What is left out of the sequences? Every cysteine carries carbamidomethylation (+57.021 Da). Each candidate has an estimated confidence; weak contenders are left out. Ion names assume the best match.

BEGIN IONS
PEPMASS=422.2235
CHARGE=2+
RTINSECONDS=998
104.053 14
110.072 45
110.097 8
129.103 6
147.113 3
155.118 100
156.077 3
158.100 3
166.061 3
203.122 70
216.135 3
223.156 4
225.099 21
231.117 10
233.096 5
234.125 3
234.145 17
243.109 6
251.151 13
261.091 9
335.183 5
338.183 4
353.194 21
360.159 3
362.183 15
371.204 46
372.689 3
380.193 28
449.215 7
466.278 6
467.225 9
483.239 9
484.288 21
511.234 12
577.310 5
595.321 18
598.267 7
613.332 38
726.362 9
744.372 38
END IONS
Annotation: {"147.113": "y1", "234.145": "y2", "371.204": "y3", "484.288": "y4", "613.332": "y5", "744.372": "y6", "372.689": "y6++", "231.117": "b2", "360.159": "b3", "129.103": "y1-H2O", "216.135": "y2-H2O", "353.194": "y3-H2O", "466.278": "y4-H2O", "595.321": "y5-H2O", "726.362": "y6-H2O", "203.122": "a2", "223.156": "int(IH-CO)", "225.099": "int(HS)", "233.096": "int(ME-CO)", "251.151": "int(IH)", "261.091": "int(ME)", "338.183": "int(IHS)", "362.183": "int(EIH-H2O)", "380.193": "int(EIH)", "467.225": "int(EIHS)", "511.234": "int(MEIH)", "104.053": "imm(M)", "110.072": "imm(H)"}
Suggested sequence: VMEIHSK (99%)
Mods: none
Mass error: +0.5 ppm
Intensity explained: 76%
Bond coverage: 6 of 6
Neutral mass: 842.432 Da
Residues whose order the peaks leave open: none

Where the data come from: The biological source of the sample is Homo sapiens. The study investigates how HDAC4 forms a complex with HDAC1/HDAC2 to deacetylate H2BK120 and support homologous recombination DNA repair, and how HDAC4 degradation contributes to senescence. For interactor discovery, GFP-tagged HDAC4 was pulled down from leiomyosarcoma cell lysates with GFP-Trap beads (V5-Trap beads as control) and the co-purified proteins were identified by LC-MS/MS. Sample details: strain: SK-LMS-1; material: cell lysate; genotype: HDAC4-GFP expression; treatment: HDAC4-GFP pull-down (GFP-Trap beads); extract: immunoprecipitate, in-gel trypsin digest; method: nano LC-MS/MS, Top20 data-dependent acquisition. Proteolytic enzyme: trypsin. Peptides were fragmented with HCD.